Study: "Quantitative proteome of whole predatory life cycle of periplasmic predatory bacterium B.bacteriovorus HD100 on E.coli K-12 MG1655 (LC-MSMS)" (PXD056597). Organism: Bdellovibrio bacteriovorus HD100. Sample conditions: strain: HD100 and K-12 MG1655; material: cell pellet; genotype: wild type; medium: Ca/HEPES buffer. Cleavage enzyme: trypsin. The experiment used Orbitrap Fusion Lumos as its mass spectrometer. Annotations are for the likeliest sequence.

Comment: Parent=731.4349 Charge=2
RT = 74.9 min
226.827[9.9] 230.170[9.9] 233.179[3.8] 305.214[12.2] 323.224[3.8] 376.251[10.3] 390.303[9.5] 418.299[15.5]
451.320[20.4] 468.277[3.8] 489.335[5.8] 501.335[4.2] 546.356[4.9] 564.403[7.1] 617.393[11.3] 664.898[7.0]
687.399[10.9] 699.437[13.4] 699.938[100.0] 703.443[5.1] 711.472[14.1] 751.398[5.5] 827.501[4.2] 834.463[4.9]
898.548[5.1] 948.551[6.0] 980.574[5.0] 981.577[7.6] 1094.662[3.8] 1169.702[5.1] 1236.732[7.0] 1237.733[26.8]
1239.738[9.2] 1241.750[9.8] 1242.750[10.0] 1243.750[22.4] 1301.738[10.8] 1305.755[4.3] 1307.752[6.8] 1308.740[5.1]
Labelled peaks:
| m/z | ion |
|---|---|
| 305.21 | cleaved tag |
| 390.30 | a1 |
| 418.30 | b1 |
| 451.32 | y1 |
| 501.34 | b2-CH4SO |
| 564.40 | y2 |
| 687.40 | b4-CH4SO |
| 699.44 | parent-CH4SO 2+ |
| 711.47 | y3 |
| 751.40 | b4 |
| 834.46 | b5-CH4SO |
| 980.57 | y6-CH4SO |
Possible identities:
#1 [+304.2071]-LM[+15.9949]ADFLK[+304.2071]: 0.98
Chemical formula: C55[13C]14H114N10[15N]4O17S
Calculated monoisotopic mass: 1460.8558 Da
Share of listed intensity explained: 28%
Bond coverage: 4 of 6
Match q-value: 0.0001